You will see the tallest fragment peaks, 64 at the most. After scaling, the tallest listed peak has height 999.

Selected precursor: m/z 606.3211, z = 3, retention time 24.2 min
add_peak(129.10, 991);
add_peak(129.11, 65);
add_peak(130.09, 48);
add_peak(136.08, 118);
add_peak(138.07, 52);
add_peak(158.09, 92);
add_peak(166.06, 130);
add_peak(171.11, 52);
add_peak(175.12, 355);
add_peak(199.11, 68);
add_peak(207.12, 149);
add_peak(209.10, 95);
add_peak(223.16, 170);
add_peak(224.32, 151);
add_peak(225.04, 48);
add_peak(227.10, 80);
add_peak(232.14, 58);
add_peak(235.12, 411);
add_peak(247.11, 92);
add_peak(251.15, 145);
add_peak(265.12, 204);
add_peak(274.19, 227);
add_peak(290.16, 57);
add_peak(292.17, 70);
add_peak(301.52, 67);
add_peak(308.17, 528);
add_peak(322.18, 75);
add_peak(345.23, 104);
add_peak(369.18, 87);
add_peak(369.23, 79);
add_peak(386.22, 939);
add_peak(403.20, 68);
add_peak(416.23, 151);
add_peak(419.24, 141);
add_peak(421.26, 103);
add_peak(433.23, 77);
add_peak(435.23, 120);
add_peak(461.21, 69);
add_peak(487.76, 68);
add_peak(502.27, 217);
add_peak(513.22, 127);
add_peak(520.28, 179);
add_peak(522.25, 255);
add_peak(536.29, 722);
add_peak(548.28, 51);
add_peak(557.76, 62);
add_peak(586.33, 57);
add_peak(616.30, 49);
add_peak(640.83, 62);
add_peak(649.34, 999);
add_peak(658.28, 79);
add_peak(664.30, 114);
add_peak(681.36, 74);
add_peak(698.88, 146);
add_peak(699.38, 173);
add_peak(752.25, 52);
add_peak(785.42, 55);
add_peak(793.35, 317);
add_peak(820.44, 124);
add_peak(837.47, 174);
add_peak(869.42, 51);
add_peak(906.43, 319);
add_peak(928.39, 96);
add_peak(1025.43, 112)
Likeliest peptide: EYKVPEPHPSGARPPR
Confidence: very likely, 90%
Elemental formula: C81H125N25O23
Theoretical neutral mass: 1815.9380 Da
Precursor mass error: +1.9 ppm
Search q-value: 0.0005
Protein: Isoprenyl transferase (OGH68_11390, A0ABY6I7S5)
Protein's organism: Streptomyces peucetius
Residues whose order the peaks leave open: E1-K3, P5-E6, P9-R13
Fragment assignments: 649.34: y12^2 | 536.29: y10^2 | 175.12: y1 | 502.27: b4-H2O | 265.12: a2 | 520.28: b4 | 837.47: y8 | 699.38: y13^2 M+1 | 698.88: y13^2 | 419.24: y8^2 | 820.44: y8-NH3 | 136.08: imm(Y) | 158.09: y1-NH3 | 369.23: y3 | 461.21: internal-PEPH | 487.76: y9^2 | 403.20: b3-H2O | 129.11: imm(R) | 640.83: y12-NH3^2
Probably co-isolated: VAHIEYDPNR, charge 2, m/z 607.30; its peaks: 171.11: b2 | 308.17: b3 | 386.22: y3 | 664.30: y5 | 793.35: y6 | 906.43: y7

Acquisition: Taxon: Streptomyces peucetius subsp. caesius. The digest was prepared with trypsin. Spectra were recorded on Q Exactive HF using HCD fragmentation.